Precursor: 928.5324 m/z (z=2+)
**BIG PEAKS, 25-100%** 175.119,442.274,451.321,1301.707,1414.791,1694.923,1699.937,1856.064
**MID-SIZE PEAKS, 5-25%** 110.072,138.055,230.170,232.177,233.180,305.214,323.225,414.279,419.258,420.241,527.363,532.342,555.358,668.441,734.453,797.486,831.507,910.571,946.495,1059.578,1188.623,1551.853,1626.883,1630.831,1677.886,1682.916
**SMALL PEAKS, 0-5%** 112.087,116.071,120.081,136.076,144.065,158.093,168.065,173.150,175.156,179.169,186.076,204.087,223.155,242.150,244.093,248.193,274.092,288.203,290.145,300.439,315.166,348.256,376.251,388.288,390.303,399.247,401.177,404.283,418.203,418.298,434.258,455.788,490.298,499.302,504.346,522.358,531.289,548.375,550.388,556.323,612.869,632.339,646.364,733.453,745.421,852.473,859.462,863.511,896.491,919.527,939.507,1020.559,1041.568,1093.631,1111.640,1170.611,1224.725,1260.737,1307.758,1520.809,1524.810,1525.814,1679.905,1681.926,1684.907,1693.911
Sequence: (tmtpro)-HILELSNLTIQDR
Assignment confidence: 0.99
Modifications: a TMTpro tag on the N-terminus | Theoretical neutral mass: 1855.0488 Da | Precursor error: +0.8 ppm | Share of listed intensity explained: 48% | Bonds covered: 12 of 12 | Species: Homo sapiens | Observed mass: 1855.050 Da
Fragment annotation:
y1	175.119
y2	290.145
y3	418.203
y4	531.289
y5	632.339
y6	745.421
y7	859.462
y8	946.495
y9	1059.578
y10	1188.623
y11	1301.707
y12	1414.791
b1	442.274
b2	555.358
b3	668.441
b4	797.486
b5	910.571
b6 2+	499.302
b7	1111.640
b7 2+	556.323
b8	1224.725
b8 2+	612.869
y1-NH3	158.093
y3-NH3	401.177
y9-H2O	1041.568
y10-H2O	1170.611
b6-H2O 2+	490.298
b7-H2O	1093.631
b9-H2O	1307.758
a1	414.279
a2	527.363
p-H2O 2+	919.527
p	1856.064
int(LSN)	315.166
H immonium	110.072
R-NH3 immonium	112.087
tag ion	305.214

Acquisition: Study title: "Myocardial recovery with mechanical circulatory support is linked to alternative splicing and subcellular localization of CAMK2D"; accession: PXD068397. Species sampled: Homo sapiens. Enzyme: trypsin. Spectra were acquired on Q Exactive HF-X. Note that fragments of known charge are reported as if singly charged.